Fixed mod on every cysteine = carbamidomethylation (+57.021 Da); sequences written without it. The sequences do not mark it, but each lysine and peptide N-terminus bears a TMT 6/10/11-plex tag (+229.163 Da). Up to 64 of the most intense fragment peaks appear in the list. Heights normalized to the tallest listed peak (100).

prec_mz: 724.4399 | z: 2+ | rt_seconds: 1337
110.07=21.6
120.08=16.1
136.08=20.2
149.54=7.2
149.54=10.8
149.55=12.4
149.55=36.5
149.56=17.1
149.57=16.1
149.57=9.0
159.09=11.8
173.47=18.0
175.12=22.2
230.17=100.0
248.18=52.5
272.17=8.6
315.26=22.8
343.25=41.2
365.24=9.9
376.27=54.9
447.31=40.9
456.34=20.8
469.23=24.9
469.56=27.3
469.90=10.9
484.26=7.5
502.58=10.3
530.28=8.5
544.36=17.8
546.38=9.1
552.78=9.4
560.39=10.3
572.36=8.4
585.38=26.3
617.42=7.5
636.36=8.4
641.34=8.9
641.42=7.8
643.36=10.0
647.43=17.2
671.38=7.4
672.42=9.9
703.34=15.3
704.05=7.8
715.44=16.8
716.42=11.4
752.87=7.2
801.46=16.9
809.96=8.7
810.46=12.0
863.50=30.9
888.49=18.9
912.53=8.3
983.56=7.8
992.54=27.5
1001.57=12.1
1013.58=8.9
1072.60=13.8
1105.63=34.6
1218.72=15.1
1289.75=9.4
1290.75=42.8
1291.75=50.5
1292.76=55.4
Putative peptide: LLESESIAK
Probability correct: 99%
PTMs: only the fixed ones
Elemental formula: C59[13C]8H116N12[15N]2O20
Calculated mass: 1446.8699 Da
Precursor mass error: -3.2 ppm
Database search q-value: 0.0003
Measured neutral mass: 1446.865 Da
Peaks accounted for:
y1 +K 376.27
y2 +A 447.31
y3 +I 560.39
y4 +S 647.43
y6 +SE 863.50
y7 +E 992.54
y8 +L 1105.63
b1 +L 343.25
b2 +L 456.34
b3 +E 585.38
b5 +SE 801.46
b6 +S 888.49
b7 +I 1001.57
b8 +A 1072.60
b7-H2O 983.56
a1 315.26
p-H2O 2+ 715.44
intact tag 230.17

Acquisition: The sample originates from Thermochaetoides thermophila. Experimental condition: strain: CGMCC 3.17990; material: mycelium; medium: CCM medium; time: 3 days growth; temperature: 30, 50 and 55 °C mixed in one TMT set; fraction: 17. Protease: trypsin. How were the spectra acquired? On Q Exactive Plus, using HCD.